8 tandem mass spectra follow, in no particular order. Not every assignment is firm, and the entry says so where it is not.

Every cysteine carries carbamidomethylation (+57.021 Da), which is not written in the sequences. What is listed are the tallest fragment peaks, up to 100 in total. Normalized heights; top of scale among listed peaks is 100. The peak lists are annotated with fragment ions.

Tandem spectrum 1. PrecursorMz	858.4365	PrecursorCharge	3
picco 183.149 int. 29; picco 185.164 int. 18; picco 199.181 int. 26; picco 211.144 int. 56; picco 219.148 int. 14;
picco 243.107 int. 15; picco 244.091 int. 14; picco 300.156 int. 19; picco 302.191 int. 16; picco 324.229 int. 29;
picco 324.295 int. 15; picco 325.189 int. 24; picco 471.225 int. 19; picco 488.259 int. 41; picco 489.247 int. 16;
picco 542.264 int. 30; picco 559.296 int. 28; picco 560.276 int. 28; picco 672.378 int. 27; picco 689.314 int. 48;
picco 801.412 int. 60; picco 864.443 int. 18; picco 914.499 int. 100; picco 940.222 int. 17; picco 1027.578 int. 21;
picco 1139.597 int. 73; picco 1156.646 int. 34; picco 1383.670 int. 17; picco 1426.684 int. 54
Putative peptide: no confident match

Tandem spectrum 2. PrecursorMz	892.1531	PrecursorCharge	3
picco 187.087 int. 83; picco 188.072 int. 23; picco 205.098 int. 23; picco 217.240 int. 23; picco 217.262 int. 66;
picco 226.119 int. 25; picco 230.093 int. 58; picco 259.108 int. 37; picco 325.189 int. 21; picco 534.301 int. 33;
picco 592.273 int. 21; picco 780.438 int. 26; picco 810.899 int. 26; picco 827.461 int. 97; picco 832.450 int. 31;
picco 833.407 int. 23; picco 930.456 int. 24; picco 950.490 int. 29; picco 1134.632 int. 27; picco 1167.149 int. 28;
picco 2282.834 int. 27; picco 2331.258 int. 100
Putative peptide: unassigned

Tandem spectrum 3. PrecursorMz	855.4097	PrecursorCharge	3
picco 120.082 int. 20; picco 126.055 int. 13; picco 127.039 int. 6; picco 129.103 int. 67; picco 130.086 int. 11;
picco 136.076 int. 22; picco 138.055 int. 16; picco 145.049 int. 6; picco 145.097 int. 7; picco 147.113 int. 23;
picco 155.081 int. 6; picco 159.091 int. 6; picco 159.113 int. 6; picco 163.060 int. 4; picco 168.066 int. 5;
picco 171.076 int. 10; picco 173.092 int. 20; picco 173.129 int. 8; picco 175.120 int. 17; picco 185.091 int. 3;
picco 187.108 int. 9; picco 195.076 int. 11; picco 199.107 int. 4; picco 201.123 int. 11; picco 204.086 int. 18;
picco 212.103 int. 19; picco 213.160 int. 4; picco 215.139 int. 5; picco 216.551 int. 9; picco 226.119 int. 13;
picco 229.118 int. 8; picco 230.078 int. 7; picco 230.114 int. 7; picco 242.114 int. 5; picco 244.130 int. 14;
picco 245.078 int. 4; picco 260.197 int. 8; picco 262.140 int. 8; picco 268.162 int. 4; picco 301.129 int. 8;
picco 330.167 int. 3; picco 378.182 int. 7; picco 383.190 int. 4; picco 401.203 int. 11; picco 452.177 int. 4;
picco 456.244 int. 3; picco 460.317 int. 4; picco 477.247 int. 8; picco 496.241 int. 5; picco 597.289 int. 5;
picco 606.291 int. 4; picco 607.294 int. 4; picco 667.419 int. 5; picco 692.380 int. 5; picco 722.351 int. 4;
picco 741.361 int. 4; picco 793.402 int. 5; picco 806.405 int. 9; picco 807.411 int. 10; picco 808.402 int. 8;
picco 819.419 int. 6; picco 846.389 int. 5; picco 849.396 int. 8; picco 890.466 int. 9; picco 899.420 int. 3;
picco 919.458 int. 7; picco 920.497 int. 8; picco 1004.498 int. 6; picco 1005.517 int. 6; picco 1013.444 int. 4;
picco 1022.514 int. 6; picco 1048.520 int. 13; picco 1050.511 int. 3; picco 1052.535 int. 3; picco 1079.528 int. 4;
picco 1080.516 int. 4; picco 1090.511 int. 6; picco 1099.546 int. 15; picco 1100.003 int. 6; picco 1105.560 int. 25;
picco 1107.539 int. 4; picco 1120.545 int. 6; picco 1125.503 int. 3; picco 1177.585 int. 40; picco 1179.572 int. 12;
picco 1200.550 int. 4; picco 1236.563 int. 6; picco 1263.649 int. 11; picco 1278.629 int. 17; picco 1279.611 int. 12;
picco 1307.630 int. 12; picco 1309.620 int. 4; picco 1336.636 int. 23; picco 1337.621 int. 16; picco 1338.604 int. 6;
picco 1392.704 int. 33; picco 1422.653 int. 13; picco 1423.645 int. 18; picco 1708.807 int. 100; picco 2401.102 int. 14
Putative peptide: no confident match

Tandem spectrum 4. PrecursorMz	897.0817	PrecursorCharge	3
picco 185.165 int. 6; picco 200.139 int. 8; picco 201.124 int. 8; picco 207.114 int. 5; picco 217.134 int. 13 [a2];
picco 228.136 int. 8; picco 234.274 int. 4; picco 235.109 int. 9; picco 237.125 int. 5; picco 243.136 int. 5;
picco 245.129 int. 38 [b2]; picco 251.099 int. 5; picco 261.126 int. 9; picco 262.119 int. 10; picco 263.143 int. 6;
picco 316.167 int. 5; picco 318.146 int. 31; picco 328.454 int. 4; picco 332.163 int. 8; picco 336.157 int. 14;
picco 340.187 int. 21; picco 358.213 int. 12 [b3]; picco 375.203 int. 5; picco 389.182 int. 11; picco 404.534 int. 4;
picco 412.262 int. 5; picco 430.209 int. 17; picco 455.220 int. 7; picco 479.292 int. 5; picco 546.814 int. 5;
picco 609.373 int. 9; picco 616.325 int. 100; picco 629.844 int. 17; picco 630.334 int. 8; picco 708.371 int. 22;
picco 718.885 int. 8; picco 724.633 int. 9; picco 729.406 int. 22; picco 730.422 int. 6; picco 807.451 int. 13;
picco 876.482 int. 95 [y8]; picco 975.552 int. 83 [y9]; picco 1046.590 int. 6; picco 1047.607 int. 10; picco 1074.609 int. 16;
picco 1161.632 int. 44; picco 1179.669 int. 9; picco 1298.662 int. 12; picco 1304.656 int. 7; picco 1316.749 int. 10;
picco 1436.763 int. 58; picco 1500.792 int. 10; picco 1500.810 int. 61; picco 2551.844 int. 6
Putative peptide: FPLRFEDCEEFEDVGQKTTVDK
Reliability: uncertain

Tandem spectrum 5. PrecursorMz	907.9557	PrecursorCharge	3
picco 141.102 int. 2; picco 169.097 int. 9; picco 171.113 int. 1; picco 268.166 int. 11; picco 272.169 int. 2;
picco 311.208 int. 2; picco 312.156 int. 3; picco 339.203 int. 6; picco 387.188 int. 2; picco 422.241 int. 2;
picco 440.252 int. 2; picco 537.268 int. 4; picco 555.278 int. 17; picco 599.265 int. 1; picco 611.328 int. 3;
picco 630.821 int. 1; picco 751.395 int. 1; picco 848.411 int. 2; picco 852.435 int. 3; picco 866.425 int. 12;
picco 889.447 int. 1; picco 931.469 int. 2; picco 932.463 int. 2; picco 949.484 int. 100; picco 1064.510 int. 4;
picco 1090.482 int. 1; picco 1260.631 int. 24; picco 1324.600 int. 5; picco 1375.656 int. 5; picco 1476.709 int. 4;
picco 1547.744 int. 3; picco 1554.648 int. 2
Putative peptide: unidentified

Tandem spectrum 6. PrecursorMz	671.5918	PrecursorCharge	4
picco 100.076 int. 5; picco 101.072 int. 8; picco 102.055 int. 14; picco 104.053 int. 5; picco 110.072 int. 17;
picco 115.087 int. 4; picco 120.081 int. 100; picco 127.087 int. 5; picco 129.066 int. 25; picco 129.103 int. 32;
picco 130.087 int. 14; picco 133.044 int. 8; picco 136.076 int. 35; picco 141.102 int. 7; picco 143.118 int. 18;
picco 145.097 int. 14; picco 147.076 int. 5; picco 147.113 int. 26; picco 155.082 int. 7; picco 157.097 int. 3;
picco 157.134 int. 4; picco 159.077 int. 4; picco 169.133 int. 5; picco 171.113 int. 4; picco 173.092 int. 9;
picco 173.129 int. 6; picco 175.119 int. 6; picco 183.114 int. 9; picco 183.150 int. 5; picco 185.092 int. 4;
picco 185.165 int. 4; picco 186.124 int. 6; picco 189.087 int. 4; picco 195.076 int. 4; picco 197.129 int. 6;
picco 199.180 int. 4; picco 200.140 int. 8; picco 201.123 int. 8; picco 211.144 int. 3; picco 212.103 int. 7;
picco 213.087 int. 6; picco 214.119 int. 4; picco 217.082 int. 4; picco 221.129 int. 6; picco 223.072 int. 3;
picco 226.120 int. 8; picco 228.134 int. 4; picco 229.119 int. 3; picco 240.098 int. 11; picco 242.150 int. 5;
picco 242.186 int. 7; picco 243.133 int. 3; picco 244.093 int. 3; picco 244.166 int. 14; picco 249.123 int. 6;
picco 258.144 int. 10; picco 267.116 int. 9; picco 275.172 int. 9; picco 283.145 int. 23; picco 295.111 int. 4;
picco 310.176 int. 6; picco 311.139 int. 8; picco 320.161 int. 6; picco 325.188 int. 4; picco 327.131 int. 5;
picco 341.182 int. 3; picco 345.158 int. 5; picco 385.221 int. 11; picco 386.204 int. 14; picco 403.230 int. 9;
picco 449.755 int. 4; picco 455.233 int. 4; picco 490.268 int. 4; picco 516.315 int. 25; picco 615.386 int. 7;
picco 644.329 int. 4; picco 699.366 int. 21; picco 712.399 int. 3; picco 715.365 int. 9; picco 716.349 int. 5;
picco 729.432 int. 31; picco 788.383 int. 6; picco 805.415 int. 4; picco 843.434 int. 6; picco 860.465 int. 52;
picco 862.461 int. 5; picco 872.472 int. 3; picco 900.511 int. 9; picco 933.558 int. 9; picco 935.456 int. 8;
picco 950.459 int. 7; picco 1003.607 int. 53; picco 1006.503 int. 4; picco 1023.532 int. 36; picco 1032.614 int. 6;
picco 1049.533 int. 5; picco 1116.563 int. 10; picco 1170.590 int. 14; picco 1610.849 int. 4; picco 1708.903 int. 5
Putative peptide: unidentified

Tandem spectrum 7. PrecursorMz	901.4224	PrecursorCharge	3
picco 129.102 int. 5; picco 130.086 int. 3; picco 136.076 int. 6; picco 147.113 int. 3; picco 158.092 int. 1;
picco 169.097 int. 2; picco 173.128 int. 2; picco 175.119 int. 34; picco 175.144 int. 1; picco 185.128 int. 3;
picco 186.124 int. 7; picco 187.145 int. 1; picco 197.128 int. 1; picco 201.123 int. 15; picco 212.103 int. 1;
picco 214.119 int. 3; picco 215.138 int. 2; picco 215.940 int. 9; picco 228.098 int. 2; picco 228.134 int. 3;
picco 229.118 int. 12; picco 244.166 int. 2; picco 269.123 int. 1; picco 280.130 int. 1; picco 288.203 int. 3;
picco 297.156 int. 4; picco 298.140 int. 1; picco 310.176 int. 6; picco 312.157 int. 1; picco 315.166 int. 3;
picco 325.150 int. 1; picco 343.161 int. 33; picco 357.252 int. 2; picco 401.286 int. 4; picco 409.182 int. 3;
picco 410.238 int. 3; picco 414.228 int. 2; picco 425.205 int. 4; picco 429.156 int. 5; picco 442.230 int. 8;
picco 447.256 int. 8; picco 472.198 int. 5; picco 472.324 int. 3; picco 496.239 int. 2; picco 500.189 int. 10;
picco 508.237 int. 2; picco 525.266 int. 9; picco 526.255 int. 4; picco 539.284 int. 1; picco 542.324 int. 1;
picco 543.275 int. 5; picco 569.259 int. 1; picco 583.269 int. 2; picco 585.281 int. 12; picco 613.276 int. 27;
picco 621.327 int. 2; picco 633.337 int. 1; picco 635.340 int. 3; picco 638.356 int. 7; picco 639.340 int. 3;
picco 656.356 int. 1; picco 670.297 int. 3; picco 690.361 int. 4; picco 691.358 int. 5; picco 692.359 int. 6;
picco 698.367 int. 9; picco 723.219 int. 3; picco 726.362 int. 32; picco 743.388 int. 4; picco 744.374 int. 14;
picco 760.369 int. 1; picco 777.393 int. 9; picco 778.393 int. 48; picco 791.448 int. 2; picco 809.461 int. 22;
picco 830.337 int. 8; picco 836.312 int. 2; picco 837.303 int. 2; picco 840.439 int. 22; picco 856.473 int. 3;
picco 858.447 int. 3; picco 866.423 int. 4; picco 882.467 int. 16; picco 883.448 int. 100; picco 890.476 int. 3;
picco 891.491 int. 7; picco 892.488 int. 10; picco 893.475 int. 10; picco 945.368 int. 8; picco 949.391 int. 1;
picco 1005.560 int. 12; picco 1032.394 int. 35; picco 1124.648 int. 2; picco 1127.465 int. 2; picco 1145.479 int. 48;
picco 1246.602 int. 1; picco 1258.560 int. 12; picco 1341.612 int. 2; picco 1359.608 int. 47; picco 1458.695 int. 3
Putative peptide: no confident match

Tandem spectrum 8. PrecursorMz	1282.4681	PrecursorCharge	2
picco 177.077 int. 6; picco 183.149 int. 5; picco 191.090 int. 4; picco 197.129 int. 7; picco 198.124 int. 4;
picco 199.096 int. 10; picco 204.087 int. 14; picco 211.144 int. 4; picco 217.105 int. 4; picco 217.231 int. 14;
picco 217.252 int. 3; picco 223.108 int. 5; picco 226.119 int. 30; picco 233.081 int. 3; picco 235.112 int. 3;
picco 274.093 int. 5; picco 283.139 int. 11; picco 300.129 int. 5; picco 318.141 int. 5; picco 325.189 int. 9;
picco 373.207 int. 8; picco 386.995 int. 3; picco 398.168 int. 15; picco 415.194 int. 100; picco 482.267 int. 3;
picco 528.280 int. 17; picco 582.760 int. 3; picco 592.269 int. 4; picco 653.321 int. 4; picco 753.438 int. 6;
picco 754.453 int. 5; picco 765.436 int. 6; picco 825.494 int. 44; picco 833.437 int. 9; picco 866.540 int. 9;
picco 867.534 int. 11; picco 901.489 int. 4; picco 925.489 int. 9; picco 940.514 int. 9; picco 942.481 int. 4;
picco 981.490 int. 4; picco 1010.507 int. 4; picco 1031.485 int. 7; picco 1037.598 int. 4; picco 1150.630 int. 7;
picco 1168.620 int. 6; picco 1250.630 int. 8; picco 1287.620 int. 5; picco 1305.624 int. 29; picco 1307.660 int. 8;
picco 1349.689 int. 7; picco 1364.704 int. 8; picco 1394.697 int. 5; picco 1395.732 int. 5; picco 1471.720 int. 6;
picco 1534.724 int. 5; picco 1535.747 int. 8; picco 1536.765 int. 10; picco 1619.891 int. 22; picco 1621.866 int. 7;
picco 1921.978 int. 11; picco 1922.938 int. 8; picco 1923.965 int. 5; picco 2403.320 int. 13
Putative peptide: unidentified

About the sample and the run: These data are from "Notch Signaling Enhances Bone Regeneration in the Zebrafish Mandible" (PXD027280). The origin of the sample is Danio rerio. The study asks how Notch signaling affects bone regeneration after mandibular injury in zebrafish, using pharmacological Notch inhibition and conditional transgenic Notch stimulation. Proteomics of the regenerating mandible tissue was used to examine how Notch shapes the metabolic landscape of the callus. Proteins were subjected to digestion with trypsin. Acquisition was done on Q Exactive HF. Where isotope peaks gave a fragment's charge, it was converted to its singly charged m/z.